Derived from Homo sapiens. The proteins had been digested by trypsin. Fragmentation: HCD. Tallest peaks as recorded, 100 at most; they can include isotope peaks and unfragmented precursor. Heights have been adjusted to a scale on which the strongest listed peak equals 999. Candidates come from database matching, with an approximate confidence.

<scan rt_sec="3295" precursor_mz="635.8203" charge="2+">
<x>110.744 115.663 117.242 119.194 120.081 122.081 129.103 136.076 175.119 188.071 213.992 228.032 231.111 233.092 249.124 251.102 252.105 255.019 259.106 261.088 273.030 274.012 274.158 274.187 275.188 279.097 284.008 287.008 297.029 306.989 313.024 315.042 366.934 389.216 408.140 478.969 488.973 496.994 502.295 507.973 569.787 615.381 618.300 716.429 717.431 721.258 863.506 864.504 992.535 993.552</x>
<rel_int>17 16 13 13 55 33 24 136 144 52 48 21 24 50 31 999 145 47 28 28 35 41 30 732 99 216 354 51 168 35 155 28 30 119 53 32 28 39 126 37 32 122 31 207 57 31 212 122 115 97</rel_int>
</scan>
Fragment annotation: 120.081 (Imm-F), 136.076 (Imm-Y), 175.119 (y1), 231.111 (int. FT-H2O), 249.124 (int. FT), 251.102 (a2), 252.105 (a2 M+1), 261.088 (b2-H2O), 274.187 (y2), 275.188 (y2 M+1), 279.097 (b2), 389.216 (y3), 408.140 (b3), 502.295 (y4), 569.787 (y9-NH3++), 615.381 (y5), 716.429 (y6), 717.431 (y6 M+1), 863.506 (y7), 864.504 (y7 M+1), 992.535 (y8)
Likeliest peptide: DYQ[Deamidated]FTILDVR
Confidence in the match: confident, 99%
Mods: deamidation on Q3
Formula: C58H87N13O19
Calculated mass: 1269.6241 Da
Explained intensity: 70%
From protein: Holocytochrome c-type synthase (HCCS, P53701)
Location: 237-246
Taxon: Homo sapiens
Measured neutral mass: 1269.626 Da